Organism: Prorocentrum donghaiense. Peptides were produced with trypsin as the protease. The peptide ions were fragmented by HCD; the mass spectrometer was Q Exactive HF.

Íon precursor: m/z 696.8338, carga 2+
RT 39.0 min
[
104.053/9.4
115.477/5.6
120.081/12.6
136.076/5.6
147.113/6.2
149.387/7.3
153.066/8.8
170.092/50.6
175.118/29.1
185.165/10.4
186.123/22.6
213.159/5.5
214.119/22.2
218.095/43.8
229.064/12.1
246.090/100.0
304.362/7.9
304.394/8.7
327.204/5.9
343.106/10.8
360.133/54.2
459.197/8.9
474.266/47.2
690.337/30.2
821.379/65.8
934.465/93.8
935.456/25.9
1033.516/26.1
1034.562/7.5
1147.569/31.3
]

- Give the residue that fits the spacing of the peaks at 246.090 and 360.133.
  Peak-to-peak difference 114.043; matches asparagine (N), residue mass 114.043.

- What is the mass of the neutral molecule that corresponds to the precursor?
  1391.653 Da, obtained as 2 × (m/z − 1.00728).

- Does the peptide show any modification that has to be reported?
  No reportable modification.

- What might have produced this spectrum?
  NMNVLMTDLGER - 99%

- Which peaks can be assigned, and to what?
  175.118 y1 | 474.266 y4 | 690.337 y6 | 821.379 y7 | 934.465 y8 | 1033.516 y9 | 1147.569 y10 | 246.090 b2 | 360.133 b3 | 459.197 b4 | 229.064 b2-17 | 343.106 b3-17 | 218.095 a2 | 185.165 internal-VL-28 | 186.123 internal-NV-28 | 213.159 internal-VL | 214.119 internal-NV | 104.053 Imm-M

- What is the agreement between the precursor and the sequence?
  With a calculated m/z of 696.8341, the error comes to -0.5 ppm.

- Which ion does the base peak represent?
  That peak, m/z 246.090, is b2: the first 2 residues (NM), charge 1+.

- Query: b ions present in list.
  b2, b3 and b4.

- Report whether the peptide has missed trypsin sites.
  No missed cleavages.